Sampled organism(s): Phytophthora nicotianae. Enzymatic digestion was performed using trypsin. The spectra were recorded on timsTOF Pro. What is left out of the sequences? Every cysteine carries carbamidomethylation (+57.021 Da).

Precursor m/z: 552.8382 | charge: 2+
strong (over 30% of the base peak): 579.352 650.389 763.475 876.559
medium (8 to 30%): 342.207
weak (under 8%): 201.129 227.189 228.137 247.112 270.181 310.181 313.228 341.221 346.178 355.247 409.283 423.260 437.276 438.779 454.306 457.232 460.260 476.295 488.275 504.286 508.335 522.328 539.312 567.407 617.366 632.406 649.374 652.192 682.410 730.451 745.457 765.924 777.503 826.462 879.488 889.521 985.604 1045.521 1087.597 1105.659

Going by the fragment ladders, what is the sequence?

The precursor is at m/z 552.8382, its charge is 2+, and its neutral mass is 1103.662 Da.

y series from the C-terminal end, starting value H2O + H+ (19.018):
y2 310.181: +291.163 = a gap that fits K + Y (order open)
y3 423.260: +113.079 = L/I
y4 522.328: +99.068 = V
y5 579.352: +57.024 = G
y6 650.389: +71.037 = A
y7 763.475: +113.086 = L/I
y8 876.559: +113.084 = L/I
From the last y ion to the whole peptide (MH+): 228.11 = a gap that fits D + L/I, or E + V, or M + P (order open)

b series (read from the N-terminus; start 1.007, a proton):
b ion 342.207: +341.200 = a stretch of undetermined residues
b ion 682.410: +340.203 = a stretch of undetermined residues
From the end of the b ladder to the whole peptide (MH+, less water): 404.25 = a stretch of undetermined residues

Result: [228.11]LLAGVL[291.163], incomplete where a mass is shown. Read L as L or I.

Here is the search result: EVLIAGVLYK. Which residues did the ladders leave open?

Gap 228.11 -> EV (228.111)
Gap 291.163 -> YK (291.158)
Its calculated mass is 1103.659 Da, and the precursor gives 1103.662.

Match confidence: 99%
Peaks accounted for: internal AGV at 228.137; internal GVL at 270.181; y2 at 310.181; internal IAGV at 341.221; b3 at 342.207; y3 at 423.260; b4-18 at 437.276; y8^2 at 438.779; y4 at 522.328; y5 at 579.352; y6 at 650.389; b7 at 682.410; y7 at 763.475; y8 at 876.559